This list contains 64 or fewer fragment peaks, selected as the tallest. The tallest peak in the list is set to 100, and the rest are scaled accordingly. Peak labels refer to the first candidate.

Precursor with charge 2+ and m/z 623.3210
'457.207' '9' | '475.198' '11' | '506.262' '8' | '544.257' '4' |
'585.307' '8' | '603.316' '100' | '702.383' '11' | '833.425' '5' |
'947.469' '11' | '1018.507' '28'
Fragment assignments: [(506.262, "y4"), (603.316, "y5 +P"), (702.383, "y6 +V"), (833.425, "y7 +M"), (947.469, "y8 +N"), (1018.507, "y9 +A"), (544.257, "b5"), (585.307, "y5-H2O"), (457.207, "PPFD internal")]
Best candidate: NIANMVPPFDK (very strong)
Modified residues: none; Formula: C56H88N14O16S; Error: +4.1 ppm; Share of listed intensity explained: 94%; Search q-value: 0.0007; Neutral mass: 1244.627 Da; Order not fixed by the main ion series: N1-I2, P8-K11

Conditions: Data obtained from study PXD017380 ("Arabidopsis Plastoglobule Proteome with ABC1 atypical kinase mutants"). Organism: Arabidopsis thaliana. Sample details: strain: Col-0; time: 2.5 weeks growth; medium: soil, 16 hour photoperiod. The sample was digested using trypsin. The instrument was Q Exactive.